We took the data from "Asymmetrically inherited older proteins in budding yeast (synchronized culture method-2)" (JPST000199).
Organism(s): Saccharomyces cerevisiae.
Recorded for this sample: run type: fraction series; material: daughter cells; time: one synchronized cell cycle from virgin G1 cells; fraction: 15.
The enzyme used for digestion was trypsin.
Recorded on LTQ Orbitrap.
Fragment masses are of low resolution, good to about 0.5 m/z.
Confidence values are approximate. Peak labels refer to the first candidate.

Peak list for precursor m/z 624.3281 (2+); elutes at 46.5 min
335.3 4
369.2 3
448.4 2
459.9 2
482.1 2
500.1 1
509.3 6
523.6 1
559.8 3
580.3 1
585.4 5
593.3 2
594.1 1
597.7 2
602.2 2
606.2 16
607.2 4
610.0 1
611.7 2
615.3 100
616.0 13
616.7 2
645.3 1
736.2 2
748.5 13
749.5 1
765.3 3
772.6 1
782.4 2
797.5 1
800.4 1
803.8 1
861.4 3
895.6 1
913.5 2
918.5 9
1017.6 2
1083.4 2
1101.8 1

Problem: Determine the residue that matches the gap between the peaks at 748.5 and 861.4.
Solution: For a gap of 112.9, the match is leucine or isoleucine (L/I), with residue mass 113.1.

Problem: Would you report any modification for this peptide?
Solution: No, there is none to report.

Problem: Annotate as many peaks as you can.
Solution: 335.3 -> y3, 369.2 -> b4-H2O, 509.3 -> y9^2, 559.8 -> y10^2, 585.4 -> y5, 615.3 -> precursor-H2O^2, 748.5 -> y6, 749.5 -> y6+i, 861.4 -> y7, 918.5 -> y8

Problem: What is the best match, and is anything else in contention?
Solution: ETVGLYHLGMK - firm

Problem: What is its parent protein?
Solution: Uncharacterized mitochondrial membrane protein FMP10 (FMP10, P40098), residues 132 to 142.

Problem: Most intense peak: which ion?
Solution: At m/z 615.3 the ion is precursor-H2O^2, which denotes the whole peptide after loss of water.